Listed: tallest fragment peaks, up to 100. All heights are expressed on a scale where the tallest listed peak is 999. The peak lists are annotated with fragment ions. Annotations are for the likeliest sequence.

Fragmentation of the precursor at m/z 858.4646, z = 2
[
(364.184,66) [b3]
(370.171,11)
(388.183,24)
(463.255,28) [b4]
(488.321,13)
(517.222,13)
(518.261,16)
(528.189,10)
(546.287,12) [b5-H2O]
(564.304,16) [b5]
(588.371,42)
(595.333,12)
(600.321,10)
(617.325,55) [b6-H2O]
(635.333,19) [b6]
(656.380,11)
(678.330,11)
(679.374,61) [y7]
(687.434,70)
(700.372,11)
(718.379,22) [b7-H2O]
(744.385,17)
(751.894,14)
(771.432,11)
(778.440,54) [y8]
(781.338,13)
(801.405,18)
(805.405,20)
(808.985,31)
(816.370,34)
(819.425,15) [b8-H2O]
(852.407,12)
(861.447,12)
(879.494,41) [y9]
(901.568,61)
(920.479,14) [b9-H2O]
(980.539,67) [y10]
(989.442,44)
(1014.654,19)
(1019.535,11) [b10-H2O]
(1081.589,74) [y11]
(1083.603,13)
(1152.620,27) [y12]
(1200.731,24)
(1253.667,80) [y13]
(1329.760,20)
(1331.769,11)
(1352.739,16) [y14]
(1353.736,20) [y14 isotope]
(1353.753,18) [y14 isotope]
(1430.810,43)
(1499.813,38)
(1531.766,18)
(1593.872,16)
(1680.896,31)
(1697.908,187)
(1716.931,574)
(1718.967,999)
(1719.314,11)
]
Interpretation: SYLVTATTTVGVAYAAK [secure, 99%]
Calculated monoisotopic mass: 1714.9142 Da | Precursor mass error: +0.3 ppm | Protein match: Cytochrome b-c1 complex subunit Rieske, mitochondrial (Uqcrfs1, Q9CR68) | Protein's organism: Mus musculus | Observed mass: 1714.915 Da | Stretches of unproven order: S1-L3, G11-K17

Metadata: The sample is from Mus musculus. Conditions of this sample: material: kidney. The proteins were cleaved with trypsin. MS/MS acquired on timsTOF Pro. Fragments with a clear isotope pattern were recalculated as singly charged ions.